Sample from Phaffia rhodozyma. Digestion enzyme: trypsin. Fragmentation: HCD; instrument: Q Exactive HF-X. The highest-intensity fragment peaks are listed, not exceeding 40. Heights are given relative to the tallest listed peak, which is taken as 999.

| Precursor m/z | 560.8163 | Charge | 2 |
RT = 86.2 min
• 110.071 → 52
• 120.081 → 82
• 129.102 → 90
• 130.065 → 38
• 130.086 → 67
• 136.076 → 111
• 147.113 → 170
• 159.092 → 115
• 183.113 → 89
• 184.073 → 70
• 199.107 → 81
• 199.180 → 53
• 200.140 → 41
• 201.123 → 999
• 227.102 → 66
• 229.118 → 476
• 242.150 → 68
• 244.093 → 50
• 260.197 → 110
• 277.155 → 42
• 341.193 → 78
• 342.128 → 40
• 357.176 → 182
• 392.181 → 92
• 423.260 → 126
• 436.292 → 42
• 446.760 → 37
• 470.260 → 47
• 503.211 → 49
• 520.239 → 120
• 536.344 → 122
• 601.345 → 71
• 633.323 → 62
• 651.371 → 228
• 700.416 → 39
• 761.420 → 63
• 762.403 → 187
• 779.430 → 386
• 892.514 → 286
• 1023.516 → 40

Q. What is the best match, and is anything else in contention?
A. DLIQDLYIK 0.99

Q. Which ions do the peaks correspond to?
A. y1-H2O 129.102, y1-NH3 130.086, Y immonium 136.076, y1 147.113, a2 201.123, b2 229.118, int(IQ) 242.150, int(QD) 244.093, y2 260.197, int(LY) 277.155, int(IQD) 357.176, int(DLY) 392.181, y3 423.260, y7++ 446.760, b4 470.260, int(QDLY) 520.239, y4 536.344, y5 651.371, y6-H2O 761.420, y6-NH3 762.403, y6 779.430, y7 892.514